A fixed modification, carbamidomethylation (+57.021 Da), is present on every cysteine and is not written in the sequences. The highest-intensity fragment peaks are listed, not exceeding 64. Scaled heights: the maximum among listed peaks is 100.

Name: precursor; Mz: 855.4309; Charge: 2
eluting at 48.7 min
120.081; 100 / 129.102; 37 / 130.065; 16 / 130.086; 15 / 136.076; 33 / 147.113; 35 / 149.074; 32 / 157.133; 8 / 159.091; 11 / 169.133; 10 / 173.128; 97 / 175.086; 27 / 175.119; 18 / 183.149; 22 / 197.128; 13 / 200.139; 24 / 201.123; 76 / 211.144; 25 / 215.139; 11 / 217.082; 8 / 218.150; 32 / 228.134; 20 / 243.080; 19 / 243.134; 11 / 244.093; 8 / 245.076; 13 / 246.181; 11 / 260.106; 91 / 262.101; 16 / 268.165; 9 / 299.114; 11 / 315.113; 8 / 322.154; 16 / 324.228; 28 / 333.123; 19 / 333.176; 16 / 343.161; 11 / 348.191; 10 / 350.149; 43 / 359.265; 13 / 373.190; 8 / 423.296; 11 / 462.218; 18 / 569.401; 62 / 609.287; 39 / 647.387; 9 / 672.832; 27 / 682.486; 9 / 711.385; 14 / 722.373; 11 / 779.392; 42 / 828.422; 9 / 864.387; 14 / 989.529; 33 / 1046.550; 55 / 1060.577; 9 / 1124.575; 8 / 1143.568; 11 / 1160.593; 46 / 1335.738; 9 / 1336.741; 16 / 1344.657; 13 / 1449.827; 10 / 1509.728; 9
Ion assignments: y1 +K 147.113, y2 +A 218.150, y3 +D 333.176, y4 +E 462.218, y5 +F 609.287, y6 +L 722.373, y7 +G 779.392, y9 +PL 989.529, y10 +G 1046.550, y11 +N 1160.593, y13 +FW[Oxidation] 1509.728, b2 +TV 201.123, b3 +F 348.191, y1-H2O 129.102, y1-NH3 130.086, y2-H2O 200.139, y11-NH3 1143.568, y12-H2O 1344.657, y12-H2O²⁺ 672.832, a2 173.128, internal PL-CO 183.149, internal PL 211.144, internal ED-CO 217.082, internal ED 245.076, internal GPL 268.165, internal FW[Oxidation]-CO 322.154, internal FW[Oxidation] 350.149, immonium F 120.081, immonium W 159.091
Plausible peptides: {"TVFW[Oxidation]NGPLGLFEDAK": "probable, 90%"}
Modified residues: oxidation on W4 | Precursor mass error: +0.7 ppm | Matched intensity: 59% | Bonds covered: 12 of 14 | From protein: Phosphoglycerate kinase (pgk, B5Y8I0) | Species: Coprothermobacter proteolyticus | Observed mass: 1708.847 Da | Order taken from the database: T1-V2, P7-L8

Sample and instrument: Sample details: organism: SEM1b microbial consortium (Ruminiclostridium thermocellum, Coprothermobacter proteolyticus, Methanothermobacter thermautotrophicus and others); material: cells from culture; medium: spruce cellulose medium; time: 18 h. enzyme=trypsin. The spectra come from Q Exactive, and fragmentation was by HCD.